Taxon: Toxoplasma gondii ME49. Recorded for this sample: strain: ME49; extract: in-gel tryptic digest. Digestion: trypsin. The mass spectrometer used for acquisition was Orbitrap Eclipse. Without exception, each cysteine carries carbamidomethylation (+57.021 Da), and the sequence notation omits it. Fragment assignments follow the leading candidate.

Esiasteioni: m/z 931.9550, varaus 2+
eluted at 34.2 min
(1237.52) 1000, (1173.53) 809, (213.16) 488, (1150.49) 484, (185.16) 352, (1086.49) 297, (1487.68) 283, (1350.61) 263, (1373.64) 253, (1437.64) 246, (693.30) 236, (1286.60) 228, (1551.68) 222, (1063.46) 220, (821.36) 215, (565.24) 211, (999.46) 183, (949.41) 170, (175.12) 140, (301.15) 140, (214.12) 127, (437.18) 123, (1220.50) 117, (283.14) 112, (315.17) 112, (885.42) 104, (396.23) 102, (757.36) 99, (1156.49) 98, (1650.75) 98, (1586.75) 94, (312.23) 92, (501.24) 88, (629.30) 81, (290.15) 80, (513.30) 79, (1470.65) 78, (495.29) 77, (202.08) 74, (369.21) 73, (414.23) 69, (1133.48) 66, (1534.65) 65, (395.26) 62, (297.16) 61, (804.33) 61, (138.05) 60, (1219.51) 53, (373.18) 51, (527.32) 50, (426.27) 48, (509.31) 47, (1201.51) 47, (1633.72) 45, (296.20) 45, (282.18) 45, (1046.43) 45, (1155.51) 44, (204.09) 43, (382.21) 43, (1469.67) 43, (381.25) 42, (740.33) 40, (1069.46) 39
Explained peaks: 175.12 = y1 | 185.16 = a2 | 202.08 = internal-NS | 213.16 = b2 | 214.12 = internal-VN | 283.14 = internal-VNS-H2O | 290.15 = y2 | 297.16 = internal-NSL-H2O | 301.15 = internal-VNS | 312.23 = b3 | 315.17 = internal-NSL | 373.18 = y3-CH4SO | 414.23 = internal-VNSL | 426.27 = b4 | 437.18 = y3 | 495.29 = b5-H2O | 501.24 = y4-CH4SO | 513.30 = b5 | 565.24 = y4 | 629.30 = y5-CH4SO | 693.30 = y5 | 757.36 = y6-CH4SO | 804.33 = y6-NH3 | 821.36 = y6 | 885.42 = y7-CH4SO | 949.41 = y7 | 999.46 = y8-CH4SO | 1046.43 = y8-NH3 | 1063.46 = y8 | 1086.49 = y9-CH4SO | 1133.48 = y9-NH3 | 1150.49 = y9 | 1173.53 = y10-CH4SO | 1219.51 = y10-H2O | 1220.50 = y10-NH3 | 1237.52 = y10 | 1286.60 = y11-CH4SO | 1350.61 = y11 | 1373.64 = y12-CH4SO | 1437.64 = y12 | 1487.68 = y13-CH4SO | 1534.65 = y13-NH3 | 1551.68 = y13 | 1586.75 = y14-CH4SO | 1633.72 = y14-NH3 | 1650.75 = y14
Candidate: LVVNSLSSNQQQQM[Oxidation]DR - 0.99
Modifications: oxidation on M14 | Monoisotopic mass: 1861.8952 Da | Bonds covered: 14 of 15 | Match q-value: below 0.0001 | Source protein: Vacuolar ATP synthase subunit d, putative (TGME49_259010, A0A125YPI1) | Location: 244-259 | Precursor neutral mass: 1861.895 Da